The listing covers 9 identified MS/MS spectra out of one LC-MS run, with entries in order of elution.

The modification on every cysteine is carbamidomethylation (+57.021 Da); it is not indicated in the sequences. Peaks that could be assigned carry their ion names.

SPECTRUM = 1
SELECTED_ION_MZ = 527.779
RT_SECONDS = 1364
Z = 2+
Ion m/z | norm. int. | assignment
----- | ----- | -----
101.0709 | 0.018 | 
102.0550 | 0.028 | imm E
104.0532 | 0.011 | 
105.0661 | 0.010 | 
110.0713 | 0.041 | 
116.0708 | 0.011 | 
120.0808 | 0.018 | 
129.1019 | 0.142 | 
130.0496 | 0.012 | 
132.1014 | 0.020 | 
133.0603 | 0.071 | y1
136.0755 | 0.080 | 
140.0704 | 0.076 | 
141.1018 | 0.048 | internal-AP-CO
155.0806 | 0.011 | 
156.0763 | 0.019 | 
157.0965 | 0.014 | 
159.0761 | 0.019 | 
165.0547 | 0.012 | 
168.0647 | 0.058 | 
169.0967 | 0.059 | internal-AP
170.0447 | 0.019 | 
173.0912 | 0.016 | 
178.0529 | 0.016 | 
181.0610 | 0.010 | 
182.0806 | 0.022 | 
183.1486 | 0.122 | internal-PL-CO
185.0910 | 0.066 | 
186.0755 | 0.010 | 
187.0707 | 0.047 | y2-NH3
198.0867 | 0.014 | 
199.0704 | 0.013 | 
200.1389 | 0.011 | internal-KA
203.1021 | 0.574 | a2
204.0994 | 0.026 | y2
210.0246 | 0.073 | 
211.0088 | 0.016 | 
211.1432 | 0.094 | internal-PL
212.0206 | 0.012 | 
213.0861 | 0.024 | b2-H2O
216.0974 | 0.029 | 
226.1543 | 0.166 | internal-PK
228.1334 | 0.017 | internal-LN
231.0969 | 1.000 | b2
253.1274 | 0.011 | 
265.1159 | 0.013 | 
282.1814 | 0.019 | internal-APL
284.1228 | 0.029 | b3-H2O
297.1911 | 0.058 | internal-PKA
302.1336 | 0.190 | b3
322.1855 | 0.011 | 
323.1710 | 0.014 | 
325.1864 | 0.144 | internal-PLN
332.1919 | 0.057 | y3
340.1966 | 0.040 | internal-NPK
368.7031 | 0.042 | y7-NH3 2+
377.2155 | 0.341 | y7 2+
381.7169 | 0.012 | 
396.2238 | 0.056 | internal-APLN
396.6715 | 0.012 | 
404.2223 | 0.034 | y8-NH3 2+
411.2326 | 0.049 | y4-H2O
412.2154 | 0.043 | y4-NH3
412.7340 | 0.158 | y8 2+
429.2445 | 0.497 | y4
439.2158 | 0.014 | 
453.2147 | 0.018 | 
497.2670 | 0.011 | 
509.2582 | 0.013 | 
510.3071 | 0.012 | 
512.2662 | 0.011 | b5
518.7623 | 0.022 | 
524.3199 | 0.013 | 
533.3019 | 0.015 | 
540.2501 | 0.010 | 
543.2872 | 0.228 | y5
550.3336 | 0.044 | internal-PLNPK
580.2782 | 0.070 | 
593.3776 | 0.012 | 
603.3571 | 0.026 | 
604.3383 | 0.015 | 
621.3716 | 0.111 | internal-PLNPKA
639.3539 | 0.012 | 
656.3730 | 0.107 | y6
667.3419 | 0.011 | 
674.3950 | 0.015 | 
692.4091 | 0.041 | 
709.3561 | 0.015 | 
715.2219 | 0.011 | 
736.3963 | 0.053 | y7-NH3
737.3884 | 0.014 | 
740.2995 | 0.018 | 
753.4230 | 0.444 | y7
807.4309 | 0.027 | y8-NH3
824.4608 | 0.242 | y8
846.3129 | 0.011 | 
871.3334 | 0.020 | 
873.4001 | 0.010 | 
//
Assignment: TEAPLNPKAN, 99%

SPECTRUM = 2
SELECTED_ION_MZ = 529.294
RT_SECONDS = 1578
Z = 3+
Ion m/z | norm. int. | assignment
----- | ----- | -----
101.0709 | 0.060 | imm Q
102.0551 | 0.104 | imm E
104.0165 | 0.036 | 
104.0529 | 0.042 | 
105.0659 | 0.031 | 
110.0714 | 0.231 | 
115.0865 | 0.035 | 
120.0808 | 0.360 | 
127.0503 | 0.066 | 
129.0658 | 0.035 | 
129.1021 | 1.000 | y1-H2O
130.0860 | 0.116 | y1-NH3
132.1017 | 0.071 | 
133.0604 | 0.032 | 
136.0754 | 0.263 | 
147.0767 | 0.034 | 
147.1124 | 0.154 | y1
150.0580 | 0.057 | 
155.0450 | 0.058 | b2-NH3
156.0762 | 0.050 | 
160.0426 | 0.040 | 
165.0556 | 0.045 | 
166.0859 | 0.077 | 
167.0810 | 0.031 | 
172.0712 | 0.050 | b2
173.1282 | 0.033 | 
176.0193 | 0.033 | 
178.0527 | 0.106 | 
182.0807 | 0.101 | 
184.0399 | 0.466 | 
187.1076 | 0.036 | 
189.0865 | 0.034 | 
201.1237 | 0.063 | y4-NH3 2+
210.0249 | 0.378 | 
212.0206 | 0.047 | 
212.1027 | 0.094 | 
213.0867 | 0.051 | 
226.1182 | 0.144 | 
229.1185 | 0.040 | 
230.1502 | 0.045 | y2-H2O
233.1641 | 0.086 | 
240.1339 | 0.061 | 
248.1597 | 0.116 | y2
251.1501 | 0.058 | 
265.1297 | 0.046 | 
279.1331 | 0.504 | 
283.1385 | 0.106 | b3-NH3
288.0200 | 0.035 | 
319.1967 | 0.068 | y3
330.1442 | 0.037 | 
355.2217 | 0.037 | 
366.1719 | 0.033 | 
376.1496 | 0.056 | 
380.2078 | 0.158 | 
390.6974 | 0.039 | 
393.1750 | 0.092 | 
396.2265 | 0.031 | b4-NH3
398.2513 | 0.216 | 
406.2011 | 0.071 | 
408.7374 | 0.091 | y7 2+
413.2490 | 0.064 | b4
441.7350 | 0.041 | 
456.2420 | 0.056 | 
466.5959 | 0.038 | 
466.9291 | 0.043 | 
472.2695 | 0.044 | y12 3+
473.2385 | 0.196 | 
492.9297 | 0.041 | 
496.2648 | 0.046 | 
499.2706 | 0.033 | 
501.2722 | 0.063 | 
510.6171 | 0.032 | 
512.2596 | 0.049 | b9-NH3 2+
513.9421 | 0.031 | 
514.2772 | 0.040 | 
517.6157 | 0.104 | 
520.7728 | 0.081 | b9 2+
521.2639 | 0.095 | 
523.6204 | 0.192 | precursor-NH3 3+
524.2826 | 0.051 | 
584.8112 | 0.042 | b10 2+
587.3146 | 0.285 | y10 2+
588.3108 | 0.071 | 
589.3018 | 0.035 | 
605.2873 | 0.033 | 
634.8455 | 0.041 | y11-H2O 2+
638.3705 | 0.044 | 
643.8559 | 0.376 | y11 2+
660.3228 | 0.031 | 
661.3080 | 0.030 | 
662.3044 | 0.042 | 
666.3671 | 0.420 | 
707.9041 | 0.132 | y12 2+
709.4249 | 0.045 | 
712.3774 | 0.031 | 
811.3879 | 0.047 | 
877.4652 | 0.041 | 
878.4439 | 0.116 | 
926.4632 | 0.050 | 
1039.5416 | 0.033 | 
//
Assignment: GNKIDLENRQVATK, 99%

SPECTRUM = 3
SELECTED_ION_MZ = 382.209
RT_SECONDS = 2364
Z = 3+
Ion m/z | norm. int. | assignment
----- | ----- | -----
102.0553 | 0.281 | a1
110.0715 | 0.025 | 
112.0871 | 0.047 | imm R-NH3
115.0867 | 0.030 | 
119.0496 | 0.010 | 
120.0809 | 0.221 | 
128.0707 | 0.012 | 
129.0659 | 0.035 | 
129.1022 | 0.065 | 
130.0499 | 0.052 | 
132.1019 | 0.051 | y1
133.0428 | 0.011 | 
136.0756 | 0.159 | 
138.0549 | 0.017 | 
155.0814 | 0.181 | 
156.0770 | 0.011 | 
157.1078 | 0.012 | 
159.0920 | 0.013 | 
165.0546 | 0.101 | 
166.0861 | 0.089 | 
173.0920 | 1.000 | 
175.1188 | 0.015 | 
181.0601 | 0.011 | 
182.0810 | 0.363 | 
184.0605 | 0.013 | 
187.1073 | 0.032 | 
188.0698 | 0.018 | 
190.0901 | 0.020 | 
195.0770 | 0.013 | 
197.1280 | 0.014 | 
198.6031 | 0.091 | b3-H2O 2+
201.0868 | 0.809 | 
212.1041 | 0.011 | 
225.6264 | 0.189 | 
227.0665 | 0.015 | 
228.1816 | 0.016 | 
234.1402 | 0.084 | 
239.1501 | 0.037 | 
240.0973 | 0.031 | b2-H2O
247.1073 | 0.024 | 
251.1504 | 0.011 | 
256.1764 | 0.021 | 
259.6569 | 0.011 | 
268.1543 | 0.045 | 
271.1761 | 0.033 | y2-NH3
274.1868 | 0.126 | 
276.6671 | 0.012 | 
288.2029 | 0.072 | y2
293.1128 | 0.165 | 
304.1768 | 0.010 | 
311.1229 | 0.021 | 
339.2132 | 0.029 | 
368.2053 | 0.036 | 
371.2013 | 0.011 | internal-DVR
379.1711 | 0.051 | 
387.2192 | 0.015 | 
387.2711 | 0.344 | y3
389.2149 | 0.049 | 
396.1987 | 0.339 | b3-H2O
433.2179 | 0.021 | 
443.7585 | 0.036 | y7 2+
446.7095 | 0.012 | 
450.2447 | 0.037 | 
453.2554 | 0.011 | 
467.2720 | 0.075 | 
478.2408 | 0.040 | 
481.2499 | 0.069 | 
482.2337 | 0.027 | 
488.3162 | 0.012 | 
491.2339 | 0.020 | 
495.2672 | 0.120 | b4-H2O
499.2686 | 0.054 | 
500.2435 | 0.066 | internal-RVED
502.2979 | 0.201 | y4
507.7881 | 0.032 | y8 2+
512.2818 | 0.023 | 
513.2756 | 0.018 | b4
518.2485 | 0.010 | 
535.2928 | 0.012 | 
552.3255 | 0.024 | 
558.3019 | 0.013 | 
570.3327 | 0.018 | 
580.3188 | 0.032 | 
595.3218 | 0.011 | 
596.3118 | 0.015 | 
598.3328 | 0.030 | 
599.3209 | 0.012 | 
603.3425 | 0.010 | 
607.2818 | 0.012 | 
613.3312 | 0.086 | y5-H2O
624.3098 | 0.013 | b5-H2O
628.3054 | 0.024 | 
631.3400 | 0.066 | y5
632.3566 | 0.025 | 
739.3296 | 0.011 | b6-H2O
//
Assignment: EQRVEDVRL selected as M+1, 99%

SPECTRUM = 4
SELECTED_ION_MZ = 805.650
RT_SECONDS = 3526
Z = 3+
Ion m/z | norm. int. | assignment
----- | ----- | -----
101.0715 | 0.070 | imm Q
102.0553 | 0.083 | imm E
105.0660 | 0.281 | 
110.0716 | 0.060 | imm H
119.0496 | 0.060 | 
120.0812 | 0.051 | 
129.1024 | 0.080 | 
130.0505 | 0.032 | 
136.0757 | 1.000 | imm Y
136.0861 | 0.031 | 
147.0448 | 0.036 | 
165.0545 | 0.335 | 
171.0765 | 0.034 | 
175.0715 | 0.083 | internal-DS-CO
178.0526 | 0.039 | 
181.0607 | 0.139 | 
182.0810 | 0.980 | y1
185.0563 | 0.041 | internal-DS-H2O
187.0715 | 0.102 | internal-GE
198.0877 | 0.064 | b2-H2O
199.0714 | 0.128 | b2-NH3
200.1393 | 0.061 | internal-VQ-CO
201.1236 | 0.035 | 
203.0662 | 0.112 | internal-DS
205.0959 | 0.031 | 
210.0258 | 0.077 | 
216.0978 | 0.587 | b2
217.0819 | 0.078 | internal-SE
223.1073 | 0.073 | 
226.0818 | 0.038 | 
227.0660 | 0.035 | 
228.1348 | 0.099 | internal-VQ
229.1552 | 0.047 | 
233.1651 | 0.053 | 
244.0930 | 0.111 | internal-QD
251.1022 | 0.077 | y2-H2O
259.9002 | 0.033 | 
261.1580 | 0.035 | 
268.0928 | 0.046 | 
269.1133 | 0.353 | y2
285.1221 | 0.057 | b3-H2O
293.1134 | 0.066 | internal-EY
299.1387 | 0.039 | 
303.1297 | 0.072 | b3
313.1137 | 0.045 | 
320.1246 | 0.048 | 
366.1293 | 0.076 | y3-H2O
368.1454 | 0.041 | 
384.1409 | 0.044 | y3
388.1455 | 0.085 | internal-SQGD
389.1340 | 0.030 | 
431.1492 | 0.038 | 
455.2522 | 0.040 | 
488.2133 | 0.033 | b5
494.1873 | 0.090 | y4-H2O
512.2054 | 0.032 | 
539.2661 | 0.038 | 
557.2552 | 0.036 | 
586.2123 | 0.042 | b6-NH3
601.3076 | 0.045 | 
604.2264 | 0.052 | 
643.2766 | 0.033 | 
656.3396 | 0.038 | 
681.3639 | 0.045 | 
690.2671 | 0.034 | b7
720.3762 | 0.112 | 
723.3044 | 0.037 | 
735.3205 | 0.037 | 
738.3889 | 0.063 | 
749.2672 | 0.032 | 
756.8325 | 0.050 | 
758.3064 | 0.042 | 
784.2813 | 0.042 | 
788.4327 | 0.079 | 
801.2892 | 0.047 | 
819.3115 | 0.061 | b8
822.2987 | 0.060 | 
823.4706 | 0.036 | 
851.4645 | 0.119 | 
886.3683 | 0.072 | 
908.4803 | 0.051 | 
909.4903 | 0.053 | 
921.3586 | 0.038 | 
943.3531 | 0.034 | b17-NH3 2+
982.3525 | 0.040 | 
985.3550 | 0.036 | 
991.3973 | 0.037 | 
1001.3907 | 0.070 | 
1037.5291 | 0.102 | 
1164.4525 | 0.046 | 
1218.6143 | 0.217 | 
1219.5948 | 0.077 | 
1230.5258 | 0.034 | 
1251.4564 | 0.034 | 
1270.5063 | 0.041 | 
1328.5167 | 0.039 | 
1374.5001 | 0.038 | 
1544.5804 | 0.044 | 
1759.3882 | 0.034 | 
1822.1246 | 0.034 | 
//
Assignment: SQSQGDSEYYDYGHGEVQDSY selected as M+1, 99%

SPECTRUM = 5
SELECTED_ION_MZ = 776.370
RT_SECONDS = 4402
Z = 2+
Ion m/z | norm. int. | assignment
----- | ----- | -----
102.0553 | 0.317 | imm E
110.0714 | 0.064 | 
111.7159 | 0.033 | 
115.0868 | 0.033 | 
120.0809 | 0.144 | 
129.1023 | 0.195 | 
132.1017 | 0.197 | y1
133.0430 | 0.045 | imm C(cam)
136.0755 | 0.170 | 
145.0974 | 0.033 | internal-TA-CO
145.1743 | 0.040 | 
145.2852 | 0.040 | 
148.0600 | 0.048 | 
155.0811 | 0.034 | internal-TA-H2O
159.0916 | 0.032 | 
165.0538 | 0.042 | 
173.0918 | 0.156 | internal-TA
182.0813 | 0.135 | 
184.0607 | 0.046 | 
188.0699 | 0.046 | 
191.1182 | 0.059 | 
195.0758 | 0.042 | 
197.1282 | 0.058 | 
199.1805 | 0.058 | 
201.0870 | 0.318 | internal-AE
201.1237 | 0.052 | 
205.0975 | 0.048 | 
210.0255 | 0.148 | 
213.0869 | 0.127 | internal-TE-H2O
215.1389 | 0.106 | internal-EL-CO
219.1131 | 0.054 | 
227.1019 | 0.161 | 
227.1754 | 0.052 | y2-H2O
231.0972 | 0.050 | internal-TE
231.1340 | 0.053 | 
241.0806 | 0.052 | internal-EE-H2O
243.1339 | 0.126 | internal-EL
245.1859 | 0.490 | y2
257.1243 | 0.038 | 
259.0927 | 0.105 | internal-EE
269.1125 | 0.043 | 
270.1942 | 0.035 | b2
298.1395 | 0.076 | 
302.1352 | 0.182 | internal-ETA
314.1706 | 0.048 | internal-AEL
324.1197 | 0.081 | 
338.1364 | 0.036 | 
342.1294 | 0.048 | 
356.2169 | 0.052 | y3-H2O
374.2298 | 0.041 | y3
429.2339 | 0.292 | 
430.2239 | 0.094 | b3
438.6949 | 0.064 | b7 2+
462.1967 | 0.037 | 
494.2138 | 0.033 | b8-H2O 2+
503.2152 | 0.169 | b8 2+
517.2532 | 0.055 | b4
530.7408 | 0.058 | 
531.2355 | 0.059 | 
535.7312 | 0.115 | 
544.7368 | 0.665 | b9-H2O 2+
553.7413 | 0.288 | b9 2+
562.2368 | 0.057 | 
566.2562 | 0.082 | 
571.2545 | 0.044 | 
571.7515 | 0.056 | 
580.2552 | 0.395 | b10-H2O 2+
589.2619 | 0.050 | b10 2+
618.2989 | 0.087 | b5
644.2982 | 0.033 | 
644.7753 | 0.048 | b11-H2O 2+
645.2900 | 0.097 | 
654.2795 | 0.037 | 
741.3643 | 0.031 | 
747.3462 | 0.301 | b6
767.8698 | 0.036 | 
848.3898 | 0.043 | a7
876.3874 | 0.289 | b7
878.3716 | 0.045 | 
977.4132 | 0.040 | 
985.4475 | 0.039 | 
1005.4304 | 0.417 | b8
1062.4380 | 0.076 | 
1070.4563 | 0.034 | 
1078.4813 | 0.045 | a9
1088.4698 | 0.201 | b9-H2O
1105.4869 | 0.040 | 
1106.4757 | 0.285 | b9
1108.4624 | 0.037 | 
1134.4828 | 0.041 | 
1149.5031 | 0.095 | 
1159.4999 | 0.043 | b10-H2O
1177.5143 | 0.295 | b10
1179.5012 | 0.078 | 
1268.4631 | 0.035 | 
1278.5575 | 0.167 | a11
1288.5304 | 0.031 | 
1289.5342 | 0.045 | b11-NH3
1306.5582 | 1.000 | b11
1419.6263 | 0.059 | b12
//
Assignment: RLCSTEEETAELL selected as M+1, 99%

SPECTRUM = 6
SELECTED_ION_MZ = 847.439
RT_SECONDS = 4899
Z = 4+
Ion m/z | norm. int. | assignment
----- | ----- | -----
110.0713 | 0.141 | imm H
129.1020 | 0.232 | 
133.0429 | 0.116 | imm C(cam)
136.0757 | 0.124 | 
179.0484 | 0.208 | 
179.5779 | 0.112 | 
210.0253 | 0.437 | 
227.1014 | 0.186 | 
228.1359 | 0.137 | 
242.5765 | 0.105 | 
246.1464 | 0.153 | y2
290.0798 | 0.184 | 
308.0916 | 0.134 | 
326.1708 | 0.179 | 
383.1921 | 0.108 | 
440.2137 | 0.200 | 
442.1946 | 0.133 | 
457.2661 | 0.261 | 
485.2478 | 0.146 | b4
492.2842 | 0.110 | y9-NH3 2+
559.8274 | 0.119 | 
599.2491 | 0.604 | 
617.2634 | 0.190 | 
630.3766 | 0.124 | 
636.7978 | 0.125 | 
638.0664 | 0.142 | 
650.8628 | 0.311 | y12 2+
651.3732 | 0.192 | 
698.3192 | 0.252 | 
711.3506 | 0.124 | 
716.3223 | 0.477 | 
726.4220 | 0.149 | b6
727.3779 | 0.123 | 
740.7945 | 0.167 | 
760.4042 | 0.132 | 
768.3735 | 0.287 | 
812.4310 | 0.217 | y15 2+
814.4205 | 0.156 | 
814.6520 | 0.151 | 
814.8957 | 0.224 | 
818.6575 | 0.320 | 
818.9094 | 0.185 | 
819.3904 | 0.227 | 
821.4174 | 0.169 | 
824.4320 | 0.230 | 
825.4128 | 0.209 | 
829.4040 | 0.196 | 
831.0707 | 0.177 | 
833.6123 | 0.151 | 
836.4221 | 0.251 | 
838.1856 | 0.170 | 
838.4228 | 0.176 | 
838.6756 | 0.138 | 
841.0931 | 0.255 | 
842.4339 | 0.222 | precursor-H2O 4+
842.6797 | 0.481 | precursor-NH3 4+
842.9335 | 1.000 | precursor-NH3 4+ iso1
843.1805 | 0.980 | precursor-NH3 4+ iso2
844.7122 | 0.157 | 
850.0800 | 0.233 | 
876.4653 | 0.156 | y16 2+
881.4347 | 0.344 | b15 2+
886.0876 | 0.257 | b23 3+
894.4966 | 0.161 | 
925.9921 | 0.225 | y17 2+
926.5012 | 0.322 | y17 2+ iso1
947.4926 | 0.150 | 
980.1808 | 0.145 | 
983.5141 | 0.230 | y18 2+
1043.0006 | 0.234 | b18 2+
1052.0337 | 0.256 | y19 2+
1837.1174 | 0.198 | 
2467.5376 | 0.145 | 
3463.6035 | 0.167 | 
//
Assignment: NVRDIKIGPECHDVQPPEGRSRDGLLTVNL selected as M+2, 90%

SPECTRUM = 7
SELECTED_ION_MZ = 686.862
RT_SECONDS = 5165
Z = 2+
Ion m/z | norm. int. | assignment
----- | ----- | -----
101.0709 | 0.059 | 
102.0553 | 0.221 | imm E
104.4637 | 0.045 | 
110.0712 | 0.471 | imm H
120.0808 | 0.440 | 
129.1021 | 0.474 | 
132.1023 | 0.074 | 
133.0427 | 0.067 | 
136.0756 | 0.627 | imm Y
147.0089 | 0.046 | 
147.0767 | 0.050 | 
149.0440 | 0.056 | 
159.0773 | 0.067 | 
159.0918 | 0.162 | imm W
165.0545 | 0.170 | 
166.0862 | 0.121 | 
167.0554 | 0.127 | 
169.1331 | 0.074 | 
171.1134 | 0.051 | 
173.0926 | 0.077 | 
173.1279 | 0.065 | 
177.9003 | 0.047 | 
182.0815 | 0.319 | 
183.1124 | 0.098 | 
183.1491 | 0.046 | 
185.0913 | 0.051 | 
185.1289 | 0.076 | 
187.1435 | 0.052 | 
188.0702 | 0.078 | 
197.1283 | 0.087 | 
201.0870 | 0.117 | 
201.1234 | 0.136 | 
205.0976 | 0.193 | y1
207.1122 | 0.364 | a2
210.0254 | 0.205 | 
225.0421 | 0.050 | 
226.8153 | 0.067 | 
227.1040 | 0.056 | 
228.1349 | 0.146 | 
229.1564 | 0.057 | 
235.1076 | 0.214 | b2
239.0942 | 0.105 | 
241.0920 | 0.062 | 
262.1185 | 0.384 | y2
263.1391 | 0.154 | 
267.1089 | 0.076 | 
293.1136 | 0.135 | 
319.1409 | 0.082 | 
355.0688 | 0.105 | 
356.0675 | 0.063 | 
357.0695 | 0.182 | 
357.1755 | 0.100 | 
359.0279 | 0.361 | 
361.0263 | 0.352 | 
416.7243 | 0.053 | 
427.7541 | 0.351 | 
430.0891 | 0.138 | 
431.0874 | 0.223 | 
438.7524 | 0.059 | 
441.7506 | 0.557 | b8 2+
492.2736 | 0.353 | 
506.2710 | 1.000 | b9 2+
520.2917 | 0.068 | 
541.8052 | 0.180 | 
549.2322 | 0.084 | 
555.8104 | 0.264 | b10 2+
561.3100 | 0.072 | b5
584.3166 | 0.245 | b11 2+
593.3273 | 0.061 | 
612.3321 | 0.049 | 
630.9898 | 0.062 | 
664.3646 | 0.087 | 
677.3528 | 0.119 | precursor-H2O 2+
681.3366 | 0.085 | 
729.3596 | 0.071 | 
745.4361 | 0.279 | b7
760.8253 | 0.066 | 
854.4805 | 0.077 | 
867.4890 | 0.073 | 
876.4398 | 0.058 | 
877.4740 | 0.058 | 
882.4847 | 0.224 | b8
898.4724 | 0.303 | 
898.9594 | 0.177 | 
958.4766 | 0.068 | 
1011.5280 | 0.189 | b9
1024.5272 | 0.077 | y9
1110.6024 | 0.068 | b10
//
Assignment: AYLGRLAHEVGW selected as M+1, 99%

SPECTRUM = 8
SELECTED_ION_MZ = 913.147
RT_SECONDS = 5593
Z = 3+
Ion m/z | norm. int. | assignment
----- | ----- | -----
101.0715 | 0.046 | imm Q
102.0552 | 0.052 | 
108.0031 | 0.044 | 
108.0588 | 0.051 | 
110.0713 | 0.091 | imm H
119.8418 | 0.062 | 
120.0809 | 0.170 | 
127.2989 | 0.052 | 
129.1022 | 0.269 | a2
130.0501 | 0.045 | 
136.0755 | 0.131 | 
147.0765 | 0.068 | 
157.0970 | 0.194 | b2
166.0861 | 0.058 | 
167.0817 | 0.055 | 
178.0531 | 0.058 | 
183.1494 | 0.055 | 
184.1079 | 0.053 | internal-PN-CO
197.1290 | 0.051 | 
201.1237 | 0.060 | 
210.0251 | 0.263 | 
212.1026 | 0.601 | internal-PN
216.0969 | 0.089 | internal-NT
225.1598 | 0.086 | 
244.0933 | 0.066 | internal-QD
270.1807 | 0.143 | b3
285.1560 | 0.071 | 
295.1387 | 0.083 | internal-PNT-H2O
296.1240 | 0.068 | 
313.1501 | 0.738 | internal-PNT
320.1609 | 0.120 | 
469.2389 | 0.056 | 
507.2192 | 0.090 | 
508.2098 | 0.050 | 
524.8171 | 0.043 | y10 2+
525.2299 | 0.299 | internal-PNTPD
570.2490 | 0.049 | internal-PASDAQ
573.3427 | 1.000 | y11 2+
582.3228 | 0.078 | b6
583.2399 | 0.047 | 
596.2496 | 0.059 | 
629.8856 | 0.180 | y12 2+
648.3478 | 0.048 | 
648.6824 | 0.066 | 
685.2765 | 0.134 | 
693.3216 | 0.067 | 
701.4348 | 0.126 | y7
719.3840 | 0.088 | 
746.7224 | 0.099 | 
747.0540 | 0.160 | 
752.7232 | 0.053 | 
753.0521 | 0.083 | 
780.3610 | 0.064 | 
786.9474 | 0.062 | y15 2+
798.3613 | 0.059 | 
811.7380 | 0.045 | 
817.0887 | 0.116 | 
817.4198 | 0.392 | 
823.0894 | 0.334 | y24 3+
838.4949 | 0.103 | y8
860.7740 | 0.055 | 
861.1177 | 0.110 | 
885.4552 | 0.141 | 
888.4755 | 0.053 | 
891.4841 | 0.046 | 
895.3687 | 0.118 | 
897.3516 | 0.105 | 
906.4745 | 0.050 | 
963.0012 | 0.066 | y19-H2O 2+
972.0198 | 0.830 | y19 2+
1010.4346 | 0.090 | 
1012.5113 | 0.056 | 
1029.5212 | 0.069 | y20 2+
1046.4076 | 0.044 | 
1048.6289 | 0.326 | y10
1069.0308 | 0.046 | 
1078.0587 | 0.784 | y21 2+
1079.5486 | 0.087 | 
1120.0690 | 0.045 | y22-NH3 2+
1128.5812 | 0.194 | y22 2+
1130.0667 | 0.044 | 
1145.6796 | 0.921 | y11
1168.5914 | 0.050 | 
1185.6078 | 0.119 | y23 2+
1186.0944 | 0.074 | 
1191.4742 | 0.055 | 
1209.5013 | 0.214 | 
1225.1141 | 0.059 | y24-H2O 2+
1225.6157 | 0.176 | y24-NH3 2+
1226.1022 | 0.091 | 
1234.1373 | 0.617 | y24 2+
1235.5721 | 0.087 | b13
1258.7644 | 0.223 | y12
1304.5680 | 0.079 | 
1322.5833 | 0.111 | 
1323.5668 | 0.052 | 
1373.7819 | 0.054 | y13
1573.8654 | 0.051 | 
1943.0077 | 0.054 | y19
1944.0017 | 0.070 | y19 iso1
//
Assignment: GVIPNTPDPASDAQDLPPLHRIGTAAL selected as M+1, 99%

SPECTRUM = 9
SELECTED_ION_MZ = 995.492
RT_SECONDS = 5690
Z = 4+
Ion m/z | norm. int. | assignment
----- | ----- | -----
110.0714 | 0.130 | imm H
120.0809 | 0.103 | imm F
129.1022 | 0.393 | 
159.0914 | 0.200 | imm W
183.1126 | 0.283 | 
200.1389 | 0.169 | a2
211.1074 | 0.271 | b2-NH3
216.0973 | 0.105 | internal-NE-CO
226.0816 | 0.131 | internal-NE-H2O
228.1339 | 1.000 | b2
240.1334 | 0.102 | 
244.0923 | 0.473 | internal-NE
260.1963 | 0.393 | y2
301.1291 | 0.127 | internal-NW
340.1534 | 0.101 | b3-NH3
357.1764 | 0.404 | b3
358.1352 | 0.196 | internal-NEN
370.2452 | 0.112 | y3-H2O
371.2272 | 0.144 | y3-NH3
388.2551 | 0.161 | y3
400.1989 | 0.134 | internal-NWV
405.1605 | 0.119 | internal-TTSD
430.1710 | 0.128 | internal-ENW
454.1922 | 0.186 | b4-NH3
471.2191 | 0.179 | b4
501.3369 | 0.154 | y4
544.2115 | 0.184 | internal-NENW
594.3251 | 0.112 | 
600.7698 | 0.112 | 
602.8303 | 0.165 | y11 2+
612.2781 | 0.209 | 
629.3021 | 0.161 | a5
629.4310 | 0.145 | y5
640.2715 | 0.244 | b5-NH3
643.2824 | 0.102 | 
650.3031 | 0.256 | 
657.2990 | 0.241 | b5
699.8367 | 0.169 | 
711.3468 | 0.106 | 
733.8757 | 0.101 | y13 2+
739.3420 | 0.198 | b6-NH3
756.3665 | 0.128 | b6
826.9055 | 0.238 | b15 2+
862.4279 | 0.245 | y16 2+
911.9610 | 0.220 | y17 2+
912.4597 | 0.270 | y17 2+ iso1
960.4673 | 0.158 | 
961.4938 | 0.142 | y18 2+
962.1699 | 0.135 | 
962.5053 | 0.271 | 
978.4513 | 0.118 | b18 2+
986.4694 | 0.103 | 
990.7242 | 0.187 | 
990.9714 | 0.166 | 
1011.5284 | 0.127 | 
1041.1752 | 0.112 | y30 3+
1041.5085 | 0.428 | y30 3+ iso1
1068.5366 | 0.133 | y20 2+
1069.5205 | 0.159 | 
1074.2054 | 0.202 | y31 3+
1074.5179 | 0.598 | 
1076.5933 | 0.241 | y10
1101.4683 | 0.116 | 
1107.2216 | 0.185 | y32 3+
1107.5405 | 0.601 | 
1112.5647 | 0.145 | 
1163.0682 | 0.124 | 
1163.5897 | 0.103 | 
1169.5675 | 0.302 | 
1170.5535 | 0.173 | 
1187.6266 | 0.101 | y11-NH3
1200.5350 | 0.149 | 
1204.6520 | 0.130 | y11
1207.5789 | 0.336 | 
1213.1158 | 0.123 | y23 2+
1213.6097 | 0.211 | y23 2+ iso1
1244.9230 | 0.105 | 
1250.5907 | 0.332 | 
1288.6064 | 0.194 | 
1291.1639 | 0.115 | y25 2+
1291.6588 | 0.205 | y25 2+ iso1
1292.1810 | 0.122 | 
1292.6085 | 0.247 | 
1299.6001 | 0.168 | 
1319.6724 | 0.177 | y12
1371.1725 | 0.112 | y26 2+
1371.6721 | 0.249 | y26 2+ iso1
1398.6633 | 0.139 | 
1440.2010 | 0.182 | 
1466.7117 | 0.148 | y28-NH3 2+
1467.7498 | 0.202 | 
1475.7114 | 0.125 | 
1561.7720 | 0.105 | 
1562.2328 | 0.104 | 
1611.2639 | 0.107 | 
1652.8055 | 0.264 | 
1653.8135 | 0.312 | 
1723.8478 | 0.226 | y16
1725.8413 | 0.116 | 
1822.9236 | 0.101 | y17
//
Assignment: INENWVVTAAHCGVTTSDVVVAGEFDQGSSSEKIQKL selected as M+3, 99%

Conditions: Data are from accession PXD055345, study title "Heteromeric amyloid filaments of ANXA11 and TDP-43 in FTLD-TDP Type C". The sample was prepared from Homo sapiens. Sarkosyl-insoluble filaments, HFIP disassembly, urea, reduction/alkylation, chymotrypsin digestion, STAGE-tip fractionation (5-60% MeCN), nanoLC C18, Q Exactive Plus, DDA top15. Experimental condition: material: prefrontal cortex, sarkosyl-insoluble filament extract; clinical group: FTLD-TDP type C; extract: sarkosyl-insoluble, chymotrypsin digest; fraction: 1. Enzyme: chymotrypsin. Acquisition: HCD on Q Exactive Plus.